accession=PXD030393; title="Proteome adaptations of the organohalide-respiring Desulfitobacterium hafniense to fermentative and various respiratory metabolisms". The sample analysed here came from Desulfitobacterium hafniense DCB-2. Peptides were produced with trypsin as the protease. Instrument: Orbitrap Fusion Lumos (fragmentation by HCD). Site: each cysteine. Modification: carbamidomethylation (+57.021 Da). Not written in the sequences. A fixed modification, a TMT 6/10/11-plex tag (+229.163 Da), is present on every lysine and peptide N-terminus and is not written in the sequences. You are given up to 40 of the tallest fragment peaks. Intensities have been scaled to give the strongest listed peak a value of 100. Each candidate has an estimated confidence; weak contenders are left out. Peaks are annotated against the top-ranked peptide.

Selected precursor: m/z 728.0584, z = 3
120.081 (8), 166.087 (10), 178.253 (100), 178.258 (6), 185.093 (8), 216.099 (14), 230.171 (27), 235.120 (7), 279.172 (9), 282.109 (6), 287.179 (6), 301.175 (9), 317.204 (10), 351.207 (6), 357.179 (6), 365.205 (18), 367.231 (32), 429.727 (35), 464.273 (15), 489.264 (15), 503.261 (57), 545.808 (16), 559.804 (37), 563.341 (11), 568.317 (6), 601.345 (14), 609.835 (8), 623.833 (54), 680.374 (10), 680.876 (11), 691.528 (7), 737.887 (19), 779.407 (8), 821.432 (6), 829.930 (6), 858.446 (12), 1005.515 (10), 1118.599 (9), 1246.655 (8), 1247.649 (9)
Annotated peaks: 166.087 (y1), 279.172 (y2), 367.231 (b1), 601.345 (b3), 301.175 (b3^2), 365.205 (b4^2), 858.446 (b5), 429.727 (b5^2), 1005.515 (b6), 503.261 (b6^2), 1118.599 (b7), 559.804 (b7^2), 1246.655 (b8), 623.833 (b8^2), 680.374 (b9^2), 737.887 (b10^2), 779.407 (b11-H2O^2), 829.930 (b12-H2O^2), 216.099 (int TN), 235.120 (int PH), 357.179 (int QLD), 120.081 (imm(F)), 230.171 (whole tag), 680.876 (b9^2 isotope), 1247.649 (b8 isotope)
Call: HPHQEFIQLDTTNILF
Probability correct: 0.99
PTMs: only the fixed ones; Chemical formula: C98[13C]4H153N24[15N]O28; Error: +5.1 ppm; Matched intensity: 66%; Source protein: ATP-dependent Clp protease ATP-binding subunit ClpX (clpX, B8FVI0); Location: 227-242; Taxon: Desulfitobacterium hafniense; Neutral mass: 2181.153 Da; Termini: one end was not made by the enzyme; Residues whose order the peaks leave open: P2-H3, T11-I14